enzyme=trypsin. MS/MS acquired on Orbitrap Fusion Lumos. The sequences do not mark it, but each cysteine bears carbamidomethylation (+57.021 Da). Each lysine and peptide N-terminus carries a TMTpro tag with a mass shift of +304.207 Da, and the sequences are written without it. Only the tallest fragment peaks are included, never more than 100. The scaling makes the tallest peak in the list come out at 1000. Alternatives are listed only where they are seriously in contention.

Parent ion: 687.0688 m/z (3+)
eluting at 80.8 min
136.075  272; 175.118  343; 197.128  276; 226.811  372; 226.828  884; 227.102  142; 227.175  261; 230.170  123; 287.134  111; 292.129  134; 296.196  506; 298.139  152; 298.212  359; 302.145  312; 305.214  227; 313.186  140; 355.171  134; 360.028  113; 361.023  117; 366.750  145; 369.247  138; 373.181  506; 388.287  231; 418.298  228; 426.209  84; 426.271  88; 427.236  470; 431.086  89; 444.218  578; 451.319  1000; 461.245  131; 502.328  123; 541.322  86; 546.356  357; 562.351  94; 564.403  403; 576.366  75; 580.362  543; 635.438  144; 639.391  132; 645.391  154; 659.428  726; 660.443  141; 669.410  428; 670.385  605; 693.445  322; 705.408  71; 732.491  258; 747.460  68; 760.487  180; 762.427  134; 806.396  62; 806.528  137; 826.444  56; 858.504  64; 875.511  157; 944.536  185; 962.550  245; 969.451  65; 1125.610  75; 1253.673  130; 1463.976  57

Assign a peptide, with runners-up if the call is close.
#1 LQLTDSYQLLEK (prob. 99%)

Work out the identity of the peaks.
immonium Y	136.075
tag ion	305.214
b_1	418.298
y_1	451.319
b_2	546.356
y_2-H2O	562.351
y_2	580.362
y_3	693.445
a_4	732.491
b_4	760.487
y_4	806.528
b_5	875.511
b_6-H2O	944.536
b_6	962.550
b_7	1125.610
b_8	1253.673

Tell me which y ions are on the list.
y1, y2, y3 and y4.

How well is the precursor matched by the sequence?
Error -0.6 ppm vs. calculated m/z 687.0692.

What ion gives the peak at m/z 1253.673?
At m/z 1253.673 the ion is b_8, which denotes the first 8 residues (LQLTDSYQ), charge 1+.